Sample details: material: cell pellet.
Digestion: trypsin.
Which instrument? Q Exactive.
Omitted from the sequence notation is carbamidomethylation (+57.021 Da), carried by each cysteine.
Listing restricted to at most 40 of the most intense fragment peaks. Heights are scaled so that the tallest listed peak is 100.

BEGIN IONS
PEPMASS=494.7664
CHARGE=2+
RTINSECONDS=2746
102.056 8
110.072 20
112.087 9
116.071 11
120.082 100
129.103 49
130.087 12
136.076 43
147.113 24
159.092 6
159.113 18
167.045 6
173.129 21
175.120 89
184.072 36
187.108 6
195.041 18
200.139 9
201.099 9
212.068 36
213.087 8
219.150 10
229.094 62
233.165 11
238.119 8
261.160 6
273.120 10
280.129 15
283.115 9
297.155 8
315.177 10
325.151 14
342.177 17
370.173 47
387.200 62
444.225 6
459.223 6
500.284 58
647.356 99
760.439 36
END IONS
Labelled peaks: immonium F (120.082); y5 (647.356); y1 (175.120); b2 (229.094); y3 (387.200); y4 (500.284); y3-NH3 (370.173); y6 (760.439); b2-NH3 (212.068); b3 (342.177); b3-NH3 (325.151); int LF-CO (233.165); y5-H2O^2 (315.177); y2-NH3 (273.120); immonium R-NH3 (112.087); a2 (201.099); int PD (213.087); int LF (261.160)
Peptide: NNLFLPDR
Est. probability: 0.99
Elemental formula: C44H69N13O13
Calculated monoisotopic mass: 987.5138 Da
Share of listed intensity explained: 66%
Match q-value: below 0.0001
Measured neutral mass: 987.518 Da
Residues the ladder does not order: P6-D7